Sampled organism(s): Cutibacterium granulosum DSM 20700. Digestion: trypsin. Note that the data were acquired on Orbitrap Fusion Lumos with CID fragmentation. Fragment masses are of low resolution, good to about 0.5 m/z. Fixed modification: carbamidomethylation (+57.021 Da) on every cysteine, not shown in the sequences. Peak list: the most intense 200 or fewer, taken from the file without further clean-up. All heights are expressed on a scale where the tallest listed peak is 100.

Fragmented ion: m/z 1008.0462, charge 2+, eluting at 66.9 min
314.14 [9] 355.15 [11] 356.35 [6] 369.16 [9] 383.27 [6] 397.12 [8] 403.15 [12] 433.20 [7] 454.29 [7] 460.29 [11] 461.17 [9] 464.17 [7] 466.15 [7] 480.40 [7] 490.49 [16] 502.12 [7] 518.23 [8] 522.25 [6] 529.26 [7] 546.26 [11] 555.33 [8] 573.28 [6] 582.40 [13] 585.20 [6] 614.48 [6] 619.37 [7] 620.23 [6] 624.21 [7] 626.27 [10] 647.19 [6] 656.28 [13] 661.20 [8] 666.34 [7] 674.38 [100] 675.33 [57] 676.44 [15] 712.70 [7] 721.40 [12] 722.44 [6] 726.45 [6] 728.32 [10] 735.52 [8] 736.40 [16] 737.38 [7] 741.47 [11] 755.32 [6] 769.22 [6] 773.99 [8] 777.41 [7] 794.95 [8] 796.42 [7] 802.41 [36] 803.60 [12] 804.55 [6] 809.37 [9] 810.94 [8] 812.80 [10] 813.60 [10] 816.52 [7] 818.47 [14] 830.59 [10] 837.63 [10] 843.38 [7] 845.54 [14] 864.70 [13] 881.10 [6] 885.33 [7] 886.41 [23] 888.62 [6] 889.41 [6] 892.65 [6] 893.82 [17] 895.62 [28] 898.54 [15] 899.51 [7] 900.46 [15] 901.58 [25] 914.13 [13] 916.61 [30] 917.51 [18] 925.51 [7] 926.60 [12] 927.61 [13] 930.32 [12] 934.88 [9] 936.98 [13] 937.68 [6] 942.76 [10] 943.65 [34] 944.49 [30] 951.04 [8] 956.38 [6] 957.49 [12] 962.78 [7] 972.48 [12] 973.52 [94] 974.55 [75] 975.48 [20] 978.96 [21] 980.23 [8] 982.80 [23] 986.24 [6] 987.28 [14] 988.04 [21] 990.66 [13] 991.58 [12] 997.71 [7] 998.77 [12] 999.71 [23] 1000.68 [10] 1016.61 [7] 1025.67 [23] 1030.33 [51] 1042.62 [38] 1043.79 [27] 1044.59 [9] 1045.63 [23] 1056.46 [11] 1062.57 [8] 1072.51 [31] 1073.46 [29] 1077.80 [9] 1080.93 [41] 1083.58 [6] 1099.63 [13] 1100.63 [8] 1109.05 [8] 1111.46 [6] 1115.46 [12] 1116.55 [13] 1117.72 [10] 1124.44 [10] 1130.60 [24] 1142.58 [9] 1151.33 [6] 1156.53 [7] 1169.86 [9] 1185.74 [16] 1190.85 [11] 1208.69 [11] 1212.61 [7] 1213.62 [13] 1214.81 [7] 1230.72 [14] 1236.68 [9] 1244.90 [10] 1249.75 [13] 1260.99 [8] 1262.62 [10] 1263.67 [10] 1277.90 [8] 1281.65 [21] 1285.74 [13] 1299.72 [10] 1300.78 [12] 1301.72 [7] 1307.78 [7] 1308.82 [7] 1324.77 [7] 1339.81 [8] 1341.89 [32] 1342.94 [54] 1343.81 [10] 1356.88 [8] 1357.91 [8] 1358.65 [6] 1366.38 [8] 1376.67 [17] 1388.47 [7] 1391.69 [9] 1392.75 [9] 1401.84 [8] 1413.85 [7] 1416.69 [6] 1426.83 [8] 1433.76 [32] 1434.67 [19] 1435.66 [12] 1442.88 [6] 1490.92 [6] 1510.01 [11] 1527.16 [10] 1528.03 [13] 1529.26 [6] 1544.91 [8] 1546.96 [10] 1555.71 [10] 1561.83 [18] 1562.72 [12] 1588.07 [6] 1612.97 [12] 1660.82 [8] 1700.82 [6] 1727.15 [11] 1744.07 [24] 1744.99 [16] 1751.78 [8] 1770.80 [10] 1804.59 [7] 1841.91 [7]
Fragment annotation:
ion	m/z
y(3)	403.15
y(4)	490.49
y(6)	674.38
y(7)	802.41
y(8)	916.61
y(9)	973.52
y(10)	1072.51
y(11)	1185.74
y(12)	1299.72
y(13)	1356.88
y(16) 2+	845.54
b(5)	546.26
b(8)	830.59
b(9)	943.65
b(10)	1042.62
b(11)	1099.63
b(12)	1213.62
b(13)	1341.89
b(16)	1612.97
b(17)	1744.07
b(9)-H2O	925.51
b(9)-NH3	926.60
b(10)-NH3	1025.67
b(13)-NH3	1324.77
y(6) M+1	675.33
y(7) M+1	803.60
y(8) M+1	917.51
y(9) M+1	974.55
b(10) M+1	1043.79
b(11) M+1	1100.63
b(12) M+1	1214.81
y(13) M+1	1357.91
b(17) M+1	1744.99
Rank 1: LVIYGLGNLVGNQPSSMPR
Match confidence: almost certain, 99%
Elemental formula: C89H147N25O26S
Calculated mass: 2014.0670 Da
Mass error: +5.4 ppm
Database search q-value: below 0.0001